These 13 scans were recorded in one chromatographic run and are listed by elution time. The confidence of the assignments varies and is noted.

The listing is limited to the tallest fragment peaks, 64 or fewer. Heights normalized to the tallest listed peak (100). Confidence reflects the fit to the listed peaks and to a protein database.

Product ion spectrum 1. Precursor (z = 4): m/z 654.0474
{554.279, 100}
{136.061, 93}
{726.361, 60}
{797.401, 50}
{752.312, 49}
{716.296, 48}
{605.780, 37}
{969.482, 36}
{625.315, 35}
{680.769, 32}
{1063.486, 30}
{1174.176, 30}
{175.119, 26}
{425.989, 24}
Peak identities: y1 at 175.119 | y5 at 554.279 | y6 at 625.315 | y7 at 726.361 | y8 at 797.401 | y10 at 969.482 | b15^2+ at 680.769 | b16^2+ at 716.296
Candidates, best first:
1. NT(+79.97)PHRGSSAGGGGSGAAAATAATAGGQHR 45%
2. NTPHRGSS(+79.97)AGGGGSGAAAATAATAGGQHR 15%
3. NTPHRGS(+79.97)SAGGGGSGAAAATAATAGGQHR 15%
4. NTPHRGSSAGGGGS(+79.97)GAAAATAATAGGQHR 10%
Positional isomers that this scan does not fully resolve.
From protein: Interferon-related developmental regulator 1 (IFRD1, O00458); Location: 8-36; Taxon: Homo sapiens

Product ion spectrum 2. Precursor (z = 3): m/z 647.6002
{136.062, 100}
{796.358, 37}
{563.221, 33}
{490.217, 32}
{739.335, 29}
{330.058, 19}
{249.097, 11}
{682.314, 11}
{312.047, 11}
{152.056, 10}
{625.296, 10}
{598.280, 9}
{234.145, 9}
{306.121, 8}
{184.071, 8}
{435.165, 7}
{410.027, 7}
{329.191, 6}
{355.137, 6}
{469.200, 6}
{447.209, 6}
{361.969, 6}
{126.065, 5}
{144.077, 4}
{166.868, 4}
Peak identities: y2 at 234.145 | y5 at 625.296 | y6 at 682.314 | y7 at 739.335 | y8 at 796.358 | y11-H3PO4^2+ at 490.217 | b2-NH3 at 249.097 | b3-NH3 at 306.121 | b4-NH3 at 435.165 | b5-NH3 at 563.221
Candidates, best first:
1. QHGEQLGGGGS(+79.97)GGGGYNNSK 90%
Calculated mass: 1939.7810 Da; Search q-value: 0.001; From protein: Pumilio homolog 1 (PUM1, Q14671); Location: 88-107; Taxon: Homo sapiens

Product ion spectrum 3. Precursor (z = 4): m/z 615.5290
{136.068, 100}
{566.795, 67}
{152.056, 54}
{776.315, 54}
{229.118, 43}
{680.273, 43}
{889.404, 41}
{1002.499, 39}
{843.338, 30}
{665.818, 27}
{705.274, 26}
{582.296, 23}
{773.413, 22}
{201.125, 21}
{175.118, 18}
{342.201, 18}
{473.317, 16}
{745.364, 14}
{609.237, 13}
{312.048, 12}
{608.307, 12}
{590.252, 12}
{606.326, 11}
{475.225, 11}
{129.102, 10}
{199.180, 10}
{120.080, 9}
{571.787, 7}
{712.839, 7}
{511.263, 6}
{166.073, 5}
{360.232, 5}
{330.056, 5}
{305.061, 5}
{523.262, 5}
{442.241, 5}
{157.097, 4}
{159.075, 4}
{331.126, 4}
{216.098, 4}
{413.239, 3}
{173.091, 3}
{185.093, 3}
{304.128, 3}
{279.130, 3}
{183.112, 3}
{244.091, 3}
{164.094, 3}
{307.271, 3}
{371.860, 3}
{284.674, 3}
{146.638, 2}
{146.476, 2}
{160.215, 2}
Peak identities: y1 at 175.118 | y3 at 360.232 | y4 at 473.317 | y11^2+ at 608.307 | y12^2+ at 665.818 | b5 at 609.237 | b6 at 680.273 | b7 at 843.338 | y8-H2O^2+ at 442.241 | b5-H3PO4 at 511.263 | b6-H3PO4 at 582.296 | b7-H3PO4 at 745.364 | internal SQD at 331.126
Candidates, best first:
1. RDS(+79.97)LGAYASQDANEQGQDLGKR 90%
Calculated mass: 2458.0874 Da; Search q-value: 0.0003; From protein: 182 kDa tankyrase-1-binding protein (TNKS1BP1, Q9C0C2); Location: 891-912; Taxon: Homo sapiens

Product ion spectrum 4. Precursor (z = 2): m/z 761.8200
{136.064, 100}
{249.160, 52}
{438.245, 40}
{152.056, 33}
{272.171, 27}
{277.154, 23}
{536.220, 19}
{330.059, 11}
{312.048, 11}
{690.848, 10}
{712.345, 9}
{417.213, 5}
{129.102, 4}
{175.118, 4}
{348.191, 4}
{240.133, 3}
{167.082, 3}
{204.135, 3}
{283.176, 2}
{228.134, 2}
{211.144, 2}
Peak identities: y1 at 175.118 | y2 at 272.171 | y4 at 536.220 | b2 at 277.154 | b3 at 348.191 | y4-H3PO4 at 438.245 | b4-H3PO4 at 417.213 | a2 at 249.160 | internal VQ at 228.134
Candidates, best first:
1. YIAS(+79.97)VQGSTPS(+79.97)PR 75%
2. YIASVQGST(+79.97)PS(+79.97)PR 10%
3. YIASVQGS(+79.97)TPS(+79.97)PR 10%
Positional isomers that this scan does not fully resolve.
From protein: E3 SUMO-protein ligase RanBP2 (RANBP2, P49792); Location: 11-23; Taxon: Homo sapiens

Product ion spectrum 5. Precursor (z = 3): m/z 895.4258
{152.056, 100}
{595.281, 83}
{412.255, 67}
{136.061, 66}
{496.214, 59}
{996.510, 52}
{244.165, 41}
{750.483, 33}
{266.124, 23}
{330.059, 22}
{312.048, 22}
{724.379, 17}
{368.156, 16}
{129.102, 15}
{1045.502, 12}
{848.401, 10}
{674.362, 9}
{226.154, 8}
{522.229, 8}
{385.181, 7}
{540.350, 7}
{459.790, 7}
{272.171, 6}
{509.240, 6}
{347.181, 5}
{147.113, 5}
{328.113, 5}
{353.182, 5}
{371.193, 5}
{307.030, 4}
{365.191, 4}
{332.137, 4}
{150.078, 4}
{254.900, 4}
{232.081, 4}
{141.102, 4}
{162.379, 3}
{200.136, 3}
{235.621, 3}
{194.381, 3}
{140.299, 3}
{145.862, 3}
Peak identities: y1 at 147.113 | y2 at 244.165 | y4 at 412.255 | y5 at 540.350 | y7 at 750.483 | y20^2+ at 1045.502 | b3 at 368.156 | b4 at 496.214 | b5 at 595.281 | y1-H2O at 129.102 | y2-H2O at 226.154 | y9-H3PO4^2+ at 459.790 | y14-H3PO4^2+ at 724.379 | y20-H3PO4^2+ at 996.510 | internal HQ at 266.124 | internal PDD at 328.113 | internal HQV at 365.191 | internal VPSS at 371.193
Candidates, best first:
1. TEHQVPSSVSSPDDAMVS(+79.97)PLKPAPK 90%
Calculated mass: 2683.2564 Da; From protein: Cordon-bleu protein-like 1 (COBLL1, Q53SF7); Location: 804-828; Taxon: Homo sapiens

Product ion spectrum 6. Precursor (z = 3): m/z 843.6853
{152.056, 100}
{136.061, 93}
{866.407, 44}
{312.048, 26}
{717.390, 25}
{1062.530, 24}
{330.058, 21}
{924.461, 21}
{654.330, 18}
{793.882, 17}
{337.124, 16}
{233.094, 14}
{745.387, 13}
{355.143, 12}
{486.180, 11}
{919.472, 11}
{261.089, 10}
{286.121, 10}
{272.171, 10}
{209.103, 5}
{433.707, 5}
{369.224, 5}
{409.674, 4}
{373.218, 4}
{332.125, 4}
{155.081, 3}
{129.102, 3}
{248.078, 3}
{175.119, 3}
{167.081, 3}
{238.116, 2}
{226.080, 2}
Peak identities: y1 at 175.119 | y2 at 272.171 | y6 at 654.330 | y8 at 866.407 | y8^2+ at 433.707 | y10 at 1062.530 | b3 at 286.121 | y18-H3PO4^2+ at 924.461 | b5-H3PO4 at 486.180
Candidates, best first:
1. MPGMS(+79.97)PANPSLHS(+79.97)PVPDASHSPR 80%
2. MPGMS(+79.97)PANPS(+79.97)LHSPVPDASHSPR 10%
Positional isomers that this scan does not fully resolve.
From protein: Mediator of RNA polymerase II transcription subunit 14 (MED14, O60244); Location: 1124-1146; Taxon: Homo sapiens

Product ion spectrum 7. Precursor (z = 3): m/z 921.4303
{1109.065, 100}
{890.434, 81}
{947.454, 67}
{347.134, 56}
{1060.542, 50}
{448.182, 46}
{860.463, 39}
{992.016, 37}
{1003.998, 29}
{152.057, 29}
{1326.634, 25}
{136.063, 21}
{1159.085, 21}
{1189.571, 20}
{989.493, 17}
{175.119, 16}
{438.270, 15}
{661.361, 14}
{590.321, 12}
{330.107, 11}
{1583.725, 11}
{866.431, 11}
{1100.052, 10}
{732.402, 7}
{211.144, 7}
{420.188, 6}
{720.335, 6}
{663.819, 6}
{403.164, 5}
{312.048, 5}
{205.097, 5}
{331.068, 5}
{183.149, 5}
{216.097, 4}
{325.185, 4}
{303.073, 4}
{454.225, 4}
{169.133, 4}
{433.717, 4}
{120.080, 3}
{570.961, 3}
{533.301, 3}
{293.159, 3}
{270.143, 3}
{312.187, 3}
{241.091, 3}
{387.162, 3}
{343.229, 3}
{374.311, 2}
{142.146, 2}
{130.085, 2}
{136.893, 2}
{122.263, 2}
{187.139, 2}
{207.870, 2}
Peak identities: y1 at 175.119 | y5 at 533.301 | y6 at 590.321 | y7 at 661.361 | y8 at 732.402 | y10 at 860.463 | y11 at 989.493 | y12 at 1060.542 | y13 at 1189.571 | y14 at 1326.634 | y14^2+ at 663.819 | y16 at 1583.725 | y18^2+ at 890.434 | y19^2+ at 947.454 | y20^2+ at 1003.998 | y22^2+ at 1109.065 | b2 at 331.068 | y22-H2O^2+ at 1100.052 | b3-H3PO4 at 347.134 | b4-H3PO4 at 448.182 | a2 at 303.073 | internal PL-CO at 183.149 | internal PL at 211.144 | internal NT at 216.097 | internal LNP at 325.185 | internal PLLN at 438.270 | internal PVQE at 454.225
Candidates, best first:
1. S(+79.97)YNTPLLNPVQEHEAEGAAAGGTSIR 95%
Calculated mass: 2761.2709 Da; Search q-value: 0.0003; From protein: Proline-rich protein 5 (PRR5, P85299); Location: 254-279; Taxon: Homo sapiens

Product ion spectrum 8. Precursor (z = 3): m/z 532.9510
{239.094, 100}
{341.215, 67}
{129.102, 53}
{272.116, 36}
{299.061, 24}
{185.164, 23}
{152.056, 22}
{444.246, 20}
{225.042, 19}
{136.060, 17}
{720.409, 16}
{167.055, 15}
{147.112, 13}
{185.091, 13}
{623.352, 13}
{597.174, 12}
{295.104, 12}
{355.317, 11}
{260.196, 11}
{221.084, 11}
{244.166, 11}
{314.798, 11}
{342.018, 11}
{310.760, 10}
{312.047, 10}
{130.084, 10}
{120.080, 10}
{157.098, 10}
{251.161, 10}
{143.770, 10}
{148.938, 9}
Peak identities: y1 at 147.112 | y2 at 244.166 | y3 at 341.215 | y6 at 623.352 | y7 at 720.409 | y1-H2O at 129.102 | a2 at 185.164
Candidates, best first:
1. VLPSISLS(+79.97)PGPQPPK 60%
2. VLPSIS(+79.97)LSPGPQPPK 15%
3. VLPS(+79.97)ISLSPGPQPPK 10%
Positional isomers that this scan does not fully resolve.
From protein: Cell cycle checkpoint control protein RAD9A (RAD9A, Q99638); Location: 321-335; Taxon: Homo sapiens

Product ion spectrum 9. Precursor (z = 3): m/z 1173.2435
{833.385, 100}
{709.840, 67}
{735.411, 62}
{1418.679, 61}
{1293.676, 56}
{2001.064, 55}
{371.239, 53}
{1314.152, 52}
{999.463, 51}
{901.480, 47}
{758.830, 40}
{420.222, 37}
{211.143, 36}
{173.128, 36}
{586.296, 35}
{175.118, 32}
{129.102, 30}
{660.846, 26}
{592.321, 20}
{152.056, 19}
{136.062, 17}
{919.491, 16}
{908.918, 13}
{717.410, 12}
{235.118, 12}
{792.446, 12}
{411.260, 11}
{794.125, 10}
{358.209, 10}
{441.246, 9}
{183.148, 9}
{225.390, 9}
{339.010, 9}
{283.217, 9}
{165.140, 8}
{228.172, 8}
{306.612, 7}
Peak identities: y1 at 175.118 | y3 at 371.239 | y7 at 833.385 | y13^2+ at 758.830 | b4 at 411.260 | b7 at 792.446 | b14^2+ at 735.411 | y9-H3PO4 at 999.463 | y13-H3PO4 at 1418.679 | y13-H3PO4^2+ at 709.840 | a2 at 173.128 | internal PL-CO at 183.148 | internal PL at 211.143 | internal PH at 235.118 | internal PLF at 358.209 | internal PPPQ at 420.222 | internal PLFPH at 592.321
Candidates, best first:
1. TVPLFPHPPVPSLSTSESKPPPQPS(+79.97)PPTS(+79.97)PVR 80%
2. TVPLFPHPPVPSLSTSESKPPPQPS(+79.97)PPT(+79.97)SPVR 5%
Positional isomers that this scan does not fully resolve.
From protein: Pleckstrin homology domain-containing family A member 7 (PLEKHA7, Q6IQ23); Location: 843-874; Taxon: Homo sapiens

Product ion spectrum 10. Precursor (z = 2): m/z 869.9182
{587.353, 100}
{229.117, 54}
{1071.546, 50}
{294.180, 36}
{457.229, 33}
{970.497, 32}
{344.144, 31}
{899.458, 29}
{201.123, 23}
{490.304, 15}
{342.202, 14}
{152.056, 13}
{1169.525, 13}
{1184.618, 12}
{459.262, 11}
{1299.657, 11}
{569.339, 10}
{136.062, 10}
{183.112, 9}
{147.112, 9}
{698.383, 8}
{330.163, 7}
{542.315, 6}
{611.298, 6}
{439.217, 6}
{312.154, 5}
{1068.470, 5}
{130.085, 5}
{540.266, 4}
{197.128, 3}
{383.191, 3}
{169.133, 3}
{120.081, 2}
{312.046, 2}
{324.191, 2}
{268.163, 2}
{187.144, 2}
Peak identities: y1 at 147.112 | y2 at 294.180 | y4 at 490.304 | y5 at 587.353 | y9 at 1068.470 | y10 at 1169.525 | b2 at 229.117 | b3 at 342.202 | b4 at 457.229 | y1-NH3 at 130.085 | y6-NH3 at 698.383 | y8-H3PO4 at 899.458 | y9-H3PO4 at 970.497 | y10-H3PO4 at 1071.546 | y11-H3PO4 at 1184.618 | y12-H3PO4 at 1299.657 | b3-H2O at 324.191 | b4-H2O at 439.217 | a2 at 201.123 | internal PV-CO at 169.133 | internal PV at 197.128 | internal DLT-H2O at 312.154 | internal DLT at 330.163 | internal DLD at 344.144 | Imm-F at 120.081
Candidates, best first:
1. LDLDLTADS(+79.97)QPPVFK 99%
Calculated mass: 1737.8226 Da; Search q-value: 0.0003; From protein: Transcription intermediary factor 1-beta (TRIM28, Q13263); Location: 493-507; Taxon: Homo sapiens

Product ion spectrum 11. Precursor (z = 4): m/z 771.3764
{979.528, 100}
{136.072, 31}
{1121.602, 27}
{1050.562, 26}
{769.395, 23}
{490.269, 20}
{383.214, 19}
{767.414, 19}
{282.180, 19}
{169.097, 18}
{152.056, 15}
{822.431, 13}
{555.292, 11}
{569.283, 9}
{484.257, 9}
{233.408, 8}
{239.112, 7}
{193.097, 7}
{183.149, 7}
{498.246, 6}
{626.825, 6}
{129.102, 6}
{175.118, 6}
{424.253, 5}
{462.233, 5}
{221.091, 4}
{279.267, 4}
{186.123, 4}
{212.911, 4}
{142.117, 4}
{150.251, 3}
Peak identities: y1 at 175.118 | y3 at 383.214 | y4 at 498.246 | y5 at 569.283 | y7 at 769.395 | y9 at 979.528 | y9^2+ at 490.269 | y10 at 1050.562 | y11 at 1121.602 | y12^2+ at 626.825 | y15^2+ at 767.414 | y16-H2O^2+ at 822.431 | internal PA at 169.097 | internal GY-CO at 193.097 | internal GY at 221.091 | internal PAL at 282.180 | internal LGYQ at 462.233 | internal PALMA at 484.257 | internal PALMAA at 555.292
Candidates, best first:
1. S(+79.97)KSLS(+79.97)PSLLGYQQPALMAAPLSLADAHR 20%
2. SKSLS(+79.97)PS(+79.97)LLGYQQPALMAAPLSLADAHR 20%
3. SKS(+79.97)LS(+79.97)PSLLGYQQPALMAAPLSLADAHR 20%
4. SKSLS(+79.97)PSLLGY(+79.97)QQPALMAAPLSLADAHR 10%
Positional isomers that this scan does not fully resolve.

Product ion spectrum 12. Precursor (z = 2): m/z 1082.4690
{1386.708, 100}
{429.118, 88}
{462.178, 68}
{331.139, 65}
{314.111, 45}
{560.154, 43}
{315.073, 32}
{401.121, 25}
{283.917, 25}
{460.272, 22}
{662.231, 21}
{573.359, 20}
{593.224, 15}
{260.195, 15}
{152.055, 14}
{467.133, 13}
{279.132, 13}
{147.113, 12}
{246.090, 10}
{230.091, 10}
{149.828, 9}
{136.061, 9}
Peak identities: y1 at 147.113 | y2 at 260.195 | y4 at 460.272 | y5 at 573.359 | y13 at 1386.708 | b2 at 315.073 | b3 at 429.118 | b4 at 560.154 | b3-H3PO4 at 331.139 | b4-H3PO4 at 462.178 | b5-H3PO4 at 593.224 | a3 at 401.121 | internal NM at 246.090
Candidates, best first:
1. S(+79.97)FNMMSPTGDNSELLAEIK 99%
Calculated mass: 2162.9265 Da; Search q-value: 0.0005; From protein: Espin (ESPN, B1AK53); Location: 642-660; Taxon: Homo sapiens

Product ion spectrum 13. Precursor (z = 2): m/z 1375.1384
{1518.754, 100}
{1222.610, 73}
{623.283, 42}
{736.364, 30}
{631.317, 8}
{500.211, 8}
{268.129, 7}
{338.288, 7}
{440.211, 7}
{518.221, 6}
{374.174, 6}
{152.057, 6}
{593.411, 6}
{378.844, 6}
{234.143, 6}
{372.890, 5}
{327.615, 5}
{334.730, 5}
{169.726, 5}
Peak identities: y2 at 234.143 | y6 at 623.283 | y7 at 736.364 | y11 at 1222.610 | y14 at 1518.754 | b3-H3PO4 at 268.129 | b5-H3PO4 at 518.221 | b6-H3PO4 at 631.317
Candidates, best first:
1. T(+79.97)PSYSISSTLNPQAPEFILGC(+57.02)TASK 35%
2. TPSYS(+79.97)ISSTLNPQAPEFILGC(+57.02)TASK 15%
3. TPS(+79.97)YSISSTLNPQAPEFILGC(+57.02)TASK 15%
4. TPSYSIS(+79.97)STLNPQAPEFILGC(+57.02)TASK 10%
Positional isomers that this scan does not fully resolve.

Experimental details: Organism: Homo sapiens. Experimental condition: material: cancer cell line. The peptides result from digestion with trypsin. What were the spectra measured on? Q Exactive Plus.